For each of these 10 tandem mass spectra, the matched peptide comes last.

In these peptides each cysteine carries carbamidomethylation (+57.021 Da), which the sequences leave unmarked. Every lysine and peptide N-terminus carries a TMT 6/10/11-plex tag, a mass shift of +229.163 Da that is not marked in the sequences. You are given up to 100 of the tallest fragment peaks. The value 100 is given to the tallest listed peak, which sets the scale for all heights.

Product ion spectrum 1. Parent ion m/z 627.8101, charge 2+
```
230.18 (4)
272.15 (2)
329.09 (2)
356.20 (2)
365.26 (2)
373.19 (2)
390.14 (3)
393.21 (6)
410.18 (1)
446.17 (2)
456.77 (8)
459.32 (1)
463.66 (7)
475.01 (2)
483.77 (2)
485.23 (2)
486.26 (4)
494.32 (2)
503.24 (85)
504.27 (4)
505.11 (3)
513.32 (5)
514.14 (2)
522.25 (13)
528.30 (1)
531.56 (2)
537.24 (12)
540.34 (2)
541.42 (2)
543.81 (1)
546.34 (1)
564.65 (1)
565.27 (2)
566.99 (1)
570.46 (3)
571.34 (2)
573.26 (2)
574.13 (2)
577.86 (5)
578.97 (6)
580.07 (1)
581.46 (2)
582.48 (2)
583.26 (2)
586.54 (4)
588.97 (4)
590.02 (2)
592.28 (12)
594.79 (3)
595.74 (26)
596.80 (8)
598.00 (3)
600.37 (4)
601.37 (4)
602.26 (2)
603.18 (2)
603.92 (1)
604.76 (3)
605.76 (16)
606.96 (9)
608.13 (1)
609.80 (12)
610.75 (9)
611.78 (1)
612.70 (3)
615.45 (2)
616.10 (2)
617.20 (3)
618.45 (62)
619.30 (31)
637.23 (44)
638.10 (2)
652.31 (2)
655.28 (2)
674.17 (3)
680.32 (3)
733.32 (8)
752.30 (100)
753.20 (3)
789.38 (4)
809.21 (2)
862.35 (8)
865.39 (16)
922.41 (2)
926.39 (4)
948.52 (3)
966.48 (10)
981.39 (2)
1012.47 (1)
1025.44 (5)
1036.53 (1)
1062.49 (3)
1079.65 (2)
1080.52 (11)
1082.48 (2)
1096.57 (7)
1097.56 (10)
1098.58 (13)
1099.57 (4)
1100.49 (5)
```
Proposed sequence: YEDDITNR (almost certain, 99%)
Peak identities: 752.30 (b4), 503.24 (y4), 637.23 (b3), 865.39 (b5), 522.25 (b2), 1080.52 (b7), 966.48 (b6), 733.32 (y6), 862.35 (y7), 393.21 (b1), 486.26 (y4-NH3), 600.37 (y5-H2O), 753.20 (b4 isotope), 390.14 (y3), 948.52 (b6-H2O), 1062.49 (b7-H2O), 494.32 (a2), 365.26 (a1), 272.15 (y2-NH3), 638.10 (b3 isotope)

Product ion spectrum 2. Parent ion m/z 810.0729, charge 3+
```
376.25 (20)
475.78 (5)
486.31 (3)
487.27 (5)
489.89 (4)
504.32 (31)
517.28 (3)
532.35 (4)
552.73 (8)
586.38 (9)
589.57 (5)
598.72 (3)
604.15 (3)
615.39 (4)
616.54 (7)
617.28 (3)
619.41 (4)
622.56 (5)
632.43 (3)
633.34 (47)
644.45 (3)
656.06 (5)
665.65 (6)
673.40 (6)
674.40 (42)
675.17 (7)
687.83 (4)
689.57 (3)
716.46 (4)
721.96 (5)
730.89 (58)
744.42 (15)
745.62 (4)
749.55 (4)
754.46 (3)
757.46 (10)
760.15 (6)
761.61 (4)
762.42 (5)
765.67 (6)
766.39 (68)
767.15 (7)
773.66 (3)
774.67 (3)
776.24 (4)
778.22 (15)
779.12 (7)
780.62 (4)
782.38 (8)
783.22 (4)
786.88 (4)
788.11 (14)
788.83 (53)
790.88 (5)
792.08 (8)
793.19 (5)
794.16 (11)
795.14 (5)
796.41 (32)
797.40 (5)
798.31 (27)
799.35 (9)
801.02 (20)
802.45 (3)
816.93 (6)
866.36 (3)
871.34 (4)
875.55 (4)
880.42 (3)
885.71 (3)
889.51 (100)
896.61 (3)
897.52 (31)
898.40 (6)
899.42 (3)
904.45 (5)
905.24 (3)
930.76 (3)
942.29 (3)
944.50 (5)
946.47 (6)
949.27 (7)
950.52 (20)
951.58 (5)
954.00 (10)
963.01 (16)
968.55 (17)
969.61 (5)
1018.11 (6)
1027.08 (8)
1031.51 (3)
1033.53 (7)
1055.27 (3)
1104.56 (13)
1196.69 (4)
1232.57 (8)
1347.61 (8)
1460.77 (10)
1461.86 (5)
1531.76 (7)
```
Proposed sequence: ENLSACEAQDLATYEQK (almost certain, 99%)
Peak identities: 889.51 (b14-H2O²⁺), 766.39 (b12²⁺), 730.89 (b11²⁺), 633.34 (y3), 674.40 (b10²⁺), 796.41 (y4), 504.32 (y2), 897.52 (y5), 376.25 (y1), 950.52 (y6-H2O), 968.55 (y6), 963.01 (b15²⁺), 744.42 (b5), 1104.56 (b8), 954.00 (b15-H2O²⁺), 1460.77 (b11), 757.46 (b12-H2O²⁺), 586.38 (b3), 1232.57 (b9), 552.73 (b8²⁺), 1347.61 (b10), 1531.76 (b12), 1033.53 (b7), 673.40 (b4), 816.93 (b13²⁺), 969.61 (y6 isotope), 797.40 (y4 isotope), 1461.86 (b11 isotope), 904.45 (b6), 1196.69 (y8), 615.39 (y3-H2O), 486.31 (y2-H2O)

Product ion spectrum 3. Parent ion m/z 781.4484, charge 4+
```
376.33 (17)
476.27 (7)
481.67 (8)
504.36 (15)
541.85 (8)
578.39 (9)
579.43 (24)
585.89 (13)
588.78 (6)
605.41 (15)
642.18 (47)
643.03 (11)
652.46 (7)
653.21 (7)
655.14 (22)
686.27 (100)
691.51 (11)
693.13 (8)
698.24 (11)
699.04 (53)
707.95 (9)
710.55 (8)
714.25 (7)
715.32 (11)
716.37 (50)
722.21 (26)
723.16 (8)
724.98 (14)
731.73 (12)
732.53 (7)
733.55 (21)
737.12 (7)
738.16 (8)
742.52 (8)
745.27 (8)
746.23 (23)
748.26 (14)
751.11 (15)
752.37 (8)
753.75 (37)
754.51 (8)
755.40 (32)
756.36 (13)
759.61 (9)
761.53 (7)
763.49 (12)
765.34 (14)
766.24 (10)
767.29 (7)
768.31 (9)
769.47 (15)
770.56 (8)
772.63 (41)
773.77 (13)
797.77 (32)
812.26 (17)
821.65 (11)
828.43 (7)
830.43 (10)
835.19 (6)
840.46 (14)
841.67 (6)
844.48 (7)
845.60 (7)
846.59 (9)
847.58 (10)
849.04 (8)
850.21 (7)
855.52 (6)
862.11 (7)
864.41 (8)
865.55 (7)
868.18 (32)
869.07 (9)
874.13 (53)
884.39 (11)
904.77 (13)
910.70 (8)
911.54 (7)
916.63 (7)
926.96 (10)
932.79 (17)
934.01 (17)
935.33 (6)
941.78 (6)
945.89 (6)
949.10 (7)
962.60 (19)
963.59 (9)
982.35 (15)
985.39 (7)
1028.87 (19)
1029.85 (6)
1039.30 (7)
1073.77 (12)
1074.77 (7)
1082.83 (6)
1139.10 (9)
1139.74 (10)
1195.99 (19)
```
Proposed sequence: LSPRPTAAELEEVLQVNSLIQTQK (almost certain, 99%)
Peak identities: 753.75 (b12-H2O²⁺), 733.55 (y4), 1195.99 (b20²⁺), 932.79 (b15²⁺), 376.33 (y1), 812.26 (b13²⁺), 751.11 (y11²⁺), 982.35 (b16²⁺), 504.36 (y2), 605.41 (y3), 763.49 (b5-NH3), 846.59 (y5), 1139.10 (b19²⁺), 1039.30 (b17²⁺), 1082.83 (b18²⁺)

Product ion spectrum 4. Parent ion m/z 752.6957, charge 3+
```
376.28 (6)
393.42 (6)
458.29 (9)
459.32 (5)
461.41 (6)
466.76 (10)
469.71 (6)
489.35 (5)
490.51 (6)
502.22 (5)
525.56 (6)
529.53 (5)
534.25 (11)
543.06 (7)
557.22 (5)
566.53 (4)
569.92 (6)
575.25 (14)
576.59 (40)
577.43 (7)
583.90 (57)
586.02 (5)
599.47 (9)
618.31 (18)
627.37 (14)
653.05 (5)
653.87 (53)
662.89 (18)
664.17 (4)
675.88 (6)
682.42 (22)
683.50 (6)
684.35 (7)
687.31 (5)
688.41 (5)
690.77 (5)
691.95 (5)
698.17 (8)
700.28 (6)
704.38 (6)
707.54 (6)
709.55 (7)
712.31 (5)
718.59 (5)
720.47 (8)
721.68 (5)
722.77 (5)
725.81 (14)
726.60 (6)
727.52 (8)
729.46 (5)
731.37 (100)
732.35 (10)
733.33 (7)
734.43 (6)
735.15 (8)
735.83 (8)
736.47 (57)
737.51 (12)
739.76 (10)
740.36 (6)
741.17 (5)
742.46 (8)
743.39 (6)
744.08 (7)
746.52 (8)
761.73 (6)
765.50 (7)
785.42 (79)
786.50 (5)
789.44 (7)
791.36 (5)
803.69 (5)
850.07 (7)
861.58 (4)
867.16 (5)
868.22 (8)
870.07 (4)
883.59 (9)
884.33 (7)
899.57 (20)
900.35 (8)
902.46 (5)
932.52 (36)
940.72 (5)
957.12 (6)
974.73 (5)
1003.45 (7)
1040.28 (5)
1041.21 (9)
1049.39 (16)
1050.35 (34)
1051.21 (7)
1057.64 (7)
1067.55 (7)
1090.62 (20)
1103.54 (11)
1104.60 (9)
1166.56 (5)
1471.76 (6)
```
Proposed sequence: FNADNM(ox)EVSAFPGDVEIR (almost certain, 99%)
Peak identities: 785.42 (y7), 583.90 (b8²⁺), 736.47 (b11²⁺), 653.87 (b10-H2O²⁺), 932.52 (y8), 1050.35 (b7-NH3), 1090.62 (y10), 662.89 (b10²⁺), 618.31 (b9-H2O²⁺), 1049.39 (b7-H2O), 627.37 (b9²⁺), 534.25 (a3 or b7²⁺), 466.76 (y8²⁺), 883.59 (y16²⁺), 1067.55 (b7), 1003.45 (y9), 1051.21 (b7-NH3 isotope), 1471.76 (b11), 786.50 (y7 isotope), 791.36 (b5), 688.41 (y6), 1166.56 (b8)

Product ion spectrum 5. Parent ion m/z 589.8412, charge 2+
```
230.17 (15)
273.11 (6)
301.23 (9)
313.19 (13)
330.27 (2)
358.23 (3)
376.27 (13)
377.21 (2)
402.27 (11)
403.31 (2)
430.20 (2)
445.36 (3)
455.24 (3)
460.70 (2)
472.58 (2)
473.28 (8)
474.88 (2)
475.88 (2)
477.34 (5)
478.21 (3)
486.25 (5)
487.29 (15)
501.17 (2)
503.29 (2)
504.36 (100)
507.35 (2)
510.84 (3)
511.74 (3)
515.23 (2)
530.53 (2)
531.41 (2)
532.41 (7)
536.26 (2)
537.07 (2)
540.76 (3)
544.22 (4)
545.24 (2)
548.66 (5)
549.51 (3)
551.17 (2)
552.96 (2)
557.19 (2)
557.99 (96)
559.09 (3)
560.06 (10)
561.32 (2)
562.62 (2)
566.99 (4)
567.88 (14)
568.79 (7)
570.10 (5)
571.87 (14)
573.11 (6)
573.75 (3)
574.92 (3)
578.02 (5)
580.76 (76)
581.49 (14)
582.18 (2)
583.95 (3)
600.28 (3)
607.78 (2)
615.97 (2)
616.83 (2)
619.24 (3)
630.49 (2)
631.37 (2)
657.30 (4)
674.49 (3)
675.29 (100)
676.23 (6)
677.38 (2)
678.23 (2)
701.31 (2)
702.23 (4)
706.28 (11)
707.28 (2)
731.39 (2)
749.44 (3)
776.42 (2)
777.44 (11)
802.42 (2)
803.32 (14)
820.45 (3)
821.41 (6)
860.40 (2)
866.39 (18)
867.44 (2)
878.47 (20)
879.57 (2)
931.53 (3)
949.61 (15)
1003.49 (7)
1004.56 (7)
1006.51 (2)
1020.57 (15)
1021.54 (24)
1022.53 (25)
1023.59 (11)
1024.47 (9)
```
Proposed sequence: ATASDQK (almost certain, 99%)
Peak identities: 675.29 (b5), 504.36 (y2), 580.76 (prec-H2O²⁺), 878.47 (y6), 487.29 (y2-NH3), 803.32 (b6), 376.27 (y1), 777.44 (y5), 706.28 (y4), 402.27 (b2), 301.23 (b1), 473.28 (b3), 273.11 (a1), 676.23 (b5 isotope), 657.30 (b5-H2O), 455.24 (b3-H2O), 445.36 (a3), 358.23 (y1-H2O), 860.40 (y6-H2O), 377.21 (y1 isotope), 879.57 (y6 isotope), 707.28 (y4 isotope), 403.31 (b2 isotope)

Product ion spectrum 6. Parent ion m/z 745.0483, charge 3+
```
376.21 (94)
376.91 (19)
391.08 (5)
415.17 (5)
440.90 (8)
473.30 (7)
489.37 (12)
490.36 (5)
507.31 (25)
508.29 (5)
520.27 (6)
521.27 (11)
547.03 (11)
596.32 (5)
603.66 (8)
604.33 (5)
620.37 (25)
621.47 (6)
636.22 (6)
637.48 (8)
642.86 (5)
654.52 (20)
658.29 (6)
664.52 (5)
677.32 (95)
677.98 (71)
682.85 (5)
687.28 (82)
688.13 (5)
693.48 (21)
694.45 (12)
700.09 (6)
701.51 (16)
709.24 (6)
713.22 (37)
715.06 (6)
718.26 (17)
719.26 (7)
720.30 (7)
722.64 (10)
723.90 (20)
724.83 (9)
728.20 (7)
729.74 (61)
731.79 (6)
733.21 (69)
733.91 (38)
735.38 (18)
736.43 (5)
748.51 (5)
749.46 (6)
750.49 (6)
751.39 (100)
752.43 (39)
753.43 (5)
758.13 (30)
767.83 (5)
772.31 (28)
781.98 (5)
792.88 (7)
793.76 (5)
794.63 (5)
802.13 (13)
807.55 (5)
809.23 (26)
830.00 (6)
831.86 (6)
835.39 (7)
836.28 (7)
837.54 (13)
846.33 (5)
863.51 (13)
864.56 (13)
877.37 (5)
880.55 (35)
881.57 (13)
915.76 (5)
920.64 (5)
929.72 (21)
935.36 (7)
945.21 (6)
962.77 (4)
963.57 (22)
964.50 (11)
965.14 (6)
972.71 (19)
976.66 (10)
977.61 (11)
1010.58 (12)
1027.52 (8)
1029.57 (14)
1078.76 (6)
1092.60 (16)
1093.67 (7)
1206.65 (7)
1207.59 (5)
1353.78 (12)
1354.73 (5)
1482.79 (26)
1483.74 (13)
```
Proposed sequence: YQVQSQENFEPFMK (almost certain, 99%)
Peak identities: 751.39 (y4), 677.32 (b9²⁺), 376.21 (y1 or y4²⁺), 733.21 (b10-H2O²⁺), 752.43 (y4 isotope), 880.55 (y5), 1482.79 (b10), 507.31 (y2), 620.37 (b3), 963.57 (b6), 929.72 (b13²⁺), 654.52 (y3), 1092.60 (b7), 881.57 (y5 isotope), 863.51 (y5-NH3), 1483.74 (b10 isotope), 489.37 (y2-H2O), 1010.58 (y6-NH3), 1353.78 (b9), 547.03 (b7²⁺), 964.50 (b6 isotope), 521.27 (b2), 1027.52 (y6), 440.90 (y5²⁺), 1093.67 (b7 isotope), 835.39 (b5), 1206.65 (b8), 621.47 (b3 isotope), 700.09 (y9²⁺), 1207.59 (b8 isotope), 1354.73 (b9 isotope), 508.29 (y2 isotope), 748.51 (b4)

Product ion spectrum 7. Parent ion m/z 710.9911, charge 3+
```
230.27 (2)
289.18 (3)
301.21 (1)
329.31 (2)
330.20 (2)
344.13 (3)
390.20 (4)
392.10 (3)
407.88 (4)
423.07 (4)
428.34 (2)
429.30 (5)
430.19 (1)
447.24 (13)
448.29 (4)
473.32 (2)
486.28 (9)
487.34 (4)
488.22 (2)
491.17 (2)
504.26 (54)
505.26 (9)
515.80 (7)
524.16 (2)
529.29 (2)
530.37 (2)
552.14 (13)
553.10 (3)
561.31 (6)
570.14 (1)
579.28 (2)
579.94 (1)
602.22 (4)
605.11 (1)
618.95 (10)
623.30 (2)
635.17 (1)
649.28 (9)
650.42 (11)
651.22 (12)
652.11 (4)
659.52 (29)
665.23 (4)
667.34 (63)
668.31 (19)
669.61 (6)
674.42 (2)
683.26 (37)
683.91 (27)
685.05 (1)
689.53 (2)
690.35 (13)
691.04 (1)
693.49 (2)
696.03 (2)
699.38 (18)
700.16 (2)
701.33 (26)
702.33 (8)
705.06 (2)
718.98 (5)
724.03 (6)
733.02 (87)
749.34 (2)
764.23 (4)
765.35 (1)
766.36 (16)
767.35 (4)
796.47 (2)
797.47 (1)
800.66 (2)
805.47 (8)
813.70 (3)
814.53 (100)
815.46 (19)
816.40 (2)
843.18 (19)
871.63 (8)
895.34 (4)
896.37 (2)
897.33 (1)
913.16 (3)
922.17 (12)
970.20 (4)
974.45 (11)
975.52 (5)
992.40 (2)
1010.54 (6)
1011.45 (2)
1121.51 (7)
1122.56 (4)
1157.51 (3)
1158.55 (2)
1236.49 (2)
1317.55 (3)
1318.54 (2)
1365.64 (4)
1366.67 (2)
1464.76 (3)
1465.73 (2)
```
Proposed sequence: AGDEVICM(ox)DEVYGGTNR (almost certain, 99%)
Peak identities: 814.53 (b12²⁺ or b6), 733.02 (b11²⁺), 667.34 (y6), 504.26 (y5), 683.26 (b10²⁺), 659.52 (y11²⁺), 701.33 (b5), 668.31 (y6 isotope), 843.18 (b13²⁺), 766.36 (y7), 447.24 (y4), 552.14 (b8-H2O²⁺), 922.17 (b15²⁺), 974.45 (b7), 650.42 (y11-H2O²⁺ or y6-NH3), 618.95 (b9²⁺), 649.28 (y6-H2O), 486.28 (y5-H2O), 505.26 (y5 isotope), 871.63 (b14²⁺), 702.33 (b5 isotope), 805.47 (b12-H2O²⁺), 1121.51 (b8), 1010.54 (y9), 561.31 (b8²⁺), 429.30 (y4-H2O), 975.52 (b7 isotope), 1122.56 (b8 isotope), 1365.64 (b10), 767.35 (y7 isotope), 390.20 (y3), 895.34 (y8), 602.22 (b4), 289.18 (y2), 1317.55 (y11), 1157.51 (y10), 1464.76 (b11), 1011.45 (y9 isotope), 674.42 (b10-H2O²⁺), 896.37 (y8 isotope), 1236.49 (b9), 579.28 (y10²⁺), 1366.67 (b10 isotope), 1158.55 (y10 isotope), 1318.54 (y11 isotope), 1465.73 (b11 isotope), 430.19 (y4-H2O isotope)

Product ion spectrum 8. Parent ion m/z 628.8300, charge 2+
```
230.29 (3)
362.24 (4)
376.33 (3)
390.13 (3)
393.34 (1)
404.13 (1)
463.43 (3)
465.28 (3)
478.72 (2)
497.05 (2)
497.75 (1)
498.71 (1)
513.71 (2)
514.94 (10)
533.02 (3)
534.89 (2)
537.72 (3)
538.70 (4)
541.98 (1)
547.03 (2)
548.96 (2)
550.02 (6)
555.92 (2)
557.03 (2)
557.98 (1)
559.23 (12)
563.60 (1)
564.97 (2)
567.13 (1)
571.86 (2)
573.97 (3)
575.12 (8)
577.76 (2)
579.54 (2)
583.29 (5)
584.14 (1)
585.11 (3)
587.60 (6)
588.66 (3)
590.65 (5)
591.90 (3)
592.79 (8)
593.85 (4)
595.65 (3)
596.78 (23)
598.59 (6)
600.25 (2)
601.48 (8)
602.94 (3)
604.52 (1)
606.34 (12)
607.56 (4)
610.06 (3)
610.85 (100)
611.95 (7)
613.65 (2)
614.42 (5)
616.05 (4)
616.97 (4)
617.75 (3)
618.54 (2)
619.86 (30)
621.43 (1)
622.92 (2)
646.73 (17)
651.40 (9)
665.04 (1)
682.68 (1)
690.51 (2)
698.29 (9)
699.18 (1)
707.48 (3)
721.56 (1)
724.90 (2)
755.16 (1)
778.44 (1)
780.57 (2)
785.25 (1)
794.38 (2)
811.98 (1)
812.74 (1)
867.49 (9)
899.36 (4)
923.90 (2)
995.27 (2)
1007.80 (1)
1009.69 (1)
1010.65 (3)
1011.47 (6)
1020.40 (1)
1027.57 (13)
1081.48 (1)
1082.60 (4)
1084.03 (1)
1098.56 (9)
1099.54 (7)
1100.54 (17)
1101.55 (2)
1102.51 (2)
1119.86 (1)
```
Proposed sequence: CSETSSK (highly likely, 90%)
Peak identities: 619.86 (prec-H2O²⁺), 606.34 (b3), 867.49 (y6), 651.40 (y4), 362.24 (a1), 376.33 (y1), 390.13 (b1), 463.43 (y2), 707.48 (b4), 794.38 (b5), 780.57 (y5)

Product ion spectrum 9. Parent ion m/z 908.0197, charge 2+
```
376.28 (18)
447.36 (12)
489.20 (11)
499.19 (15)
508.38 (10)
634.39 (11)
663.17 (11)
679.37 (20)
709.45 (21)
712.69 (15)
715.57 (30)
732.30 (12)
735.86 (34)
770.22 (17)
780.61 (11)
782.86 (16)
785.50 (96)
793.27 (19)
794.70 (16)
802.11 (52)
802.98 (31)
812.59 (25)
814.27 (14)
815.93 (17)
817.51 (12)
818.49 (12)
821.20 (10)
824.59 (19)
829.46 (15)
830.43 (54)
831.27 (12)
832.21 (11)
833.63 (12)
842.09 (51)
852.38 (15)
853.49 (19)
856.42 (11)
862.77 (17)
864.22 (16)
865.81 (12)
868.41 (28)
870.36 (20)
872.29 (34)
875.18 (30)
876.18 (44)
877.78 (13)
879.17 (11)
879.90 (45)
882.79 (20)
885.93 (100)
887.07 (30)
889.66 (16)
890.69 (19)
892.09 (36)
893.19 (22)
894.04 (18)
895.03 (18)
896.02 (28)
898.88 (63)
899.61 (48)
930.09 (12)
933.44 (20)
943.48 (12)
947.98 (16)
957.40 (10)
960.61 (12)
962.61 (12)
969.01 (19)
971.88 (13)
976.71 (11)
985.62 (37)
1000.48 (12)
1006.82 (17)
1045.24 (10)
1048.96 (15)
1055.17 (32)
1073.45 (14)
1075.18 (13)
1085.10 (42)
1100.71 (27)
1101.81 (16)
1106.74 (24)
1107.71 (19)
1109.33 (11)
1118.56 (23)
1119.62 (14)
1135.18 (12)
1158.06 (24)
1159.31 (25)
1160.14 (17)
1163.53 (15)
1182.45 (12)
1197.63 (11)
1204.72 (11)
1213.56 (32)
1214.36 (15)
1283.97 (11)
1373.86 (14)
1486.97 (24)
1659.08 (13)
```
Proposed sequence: VLGTDDLYGYLK (almost certain, 99%)
Peak identities: 898.88 (prec-H2O²⁺), 830.43 (b6), 985.62 (y6), 872.29 (y5), 715.57 (b5), 1100.71 (y7), 1106.74 (b8), 1486.97 (y11), 709.45 (y4), 1107.71 (b8 isotope), 376.28 (y1), 1101.81 (y7 isotope), 499.19 (b3), 1163.53 (b9), 1373.86 (y10), 831.27 (b6 isotope), 943.48 (b7), 489.20 (y2), 634.39 (y3-H2O), 1197.63 (y8-H2O)

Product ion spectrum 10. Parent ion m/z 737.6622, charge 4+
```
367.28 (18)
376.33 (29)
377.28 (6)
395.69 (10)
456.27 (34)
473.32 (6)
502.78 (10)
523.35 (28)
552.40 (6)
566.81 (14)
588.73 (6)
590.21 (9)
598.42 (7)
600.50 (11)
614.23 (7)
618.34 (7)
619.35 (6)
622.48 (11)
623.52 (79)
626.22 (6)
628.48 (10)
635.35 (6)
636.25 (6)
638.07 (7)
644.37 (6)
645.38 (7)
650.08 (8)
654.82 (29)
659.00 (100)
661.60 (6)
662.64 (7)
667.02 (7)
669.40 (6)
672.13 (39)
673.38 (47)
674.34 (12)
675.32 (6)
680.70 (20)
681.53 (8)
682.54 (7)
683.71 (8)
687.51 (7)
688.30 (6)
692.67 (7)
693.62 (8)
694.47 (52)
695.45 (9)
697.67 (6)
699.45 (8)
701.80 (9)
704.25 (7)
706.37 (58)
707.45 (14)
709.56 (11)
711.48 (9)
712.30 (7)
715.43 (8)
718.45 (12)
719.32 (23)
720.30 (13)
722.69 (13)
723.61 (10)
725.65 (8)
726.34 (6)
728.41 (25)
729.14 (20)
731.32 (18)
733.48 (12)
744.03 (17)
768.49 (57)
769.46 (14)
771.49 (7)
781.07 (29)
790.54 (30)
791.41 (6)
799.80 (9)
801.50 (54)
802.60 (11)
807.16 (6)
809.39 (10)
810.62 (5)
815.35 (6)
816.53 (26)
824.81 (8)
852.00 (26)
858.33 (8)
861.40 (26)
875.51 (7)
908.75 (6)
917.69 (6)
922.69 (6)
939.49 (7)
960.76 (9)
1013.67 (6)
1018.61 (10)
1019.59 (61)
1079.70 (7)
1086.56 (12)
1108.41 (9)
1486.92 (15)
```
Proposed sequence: QEIFQEQLAAVPEFQGLGPLFK (almost certain, 99%)
Peak identities: 659.00 (b9²⁺), 623.52 (b8²⁺), 694.47 (b10²⁺), 790.54 (y5), 376.33 (y1), 781.07 (y12²⁺), 523.35 (y2), 852.00 (y14²⁺), 816.53 (y13²⁺), 731.32 (y11²⁺), 367.28 (y4²⁺), 744.03 (b11²⁺), 1486.92 (b11), 733.48 (y4), 600.50 (b3), 1108.41 (b18²⁺), 960.76 (y7), 875.51 (b5), 1079.70 (b17²⁺), 377.28 (y1 isotope), 908.75 (y15²⁺), 791.41 (y5 isotope)

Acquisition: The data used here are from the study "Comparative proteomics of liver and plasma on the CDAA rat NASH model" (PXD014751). The sample comes from Rattus norvegicus. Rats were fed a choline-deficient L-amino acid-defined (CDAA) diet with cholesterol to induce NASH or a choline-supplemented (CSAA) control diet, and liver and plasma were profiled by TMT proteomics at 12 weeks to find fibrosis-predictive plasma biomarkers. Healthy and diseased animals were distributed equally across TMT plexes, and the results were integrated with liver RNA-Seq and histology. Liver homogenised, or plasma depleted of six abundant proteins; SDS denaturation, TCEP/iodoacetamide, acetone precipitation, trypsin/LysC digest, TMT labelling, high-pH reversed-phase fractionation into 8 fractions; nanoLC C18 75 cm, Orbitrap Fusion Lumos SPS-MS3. Sample conditions: strain: Han Wistar (RjHan:WI); time: 12 weeks on diet; diet: CDAA and CSAA animals mixed in one TMT plex. Proteins were proteolysed with trypsin. Instrument: Orbitrap Fusion Lumos, CID. Expect fragment mass errors of up to 0.5 m/z.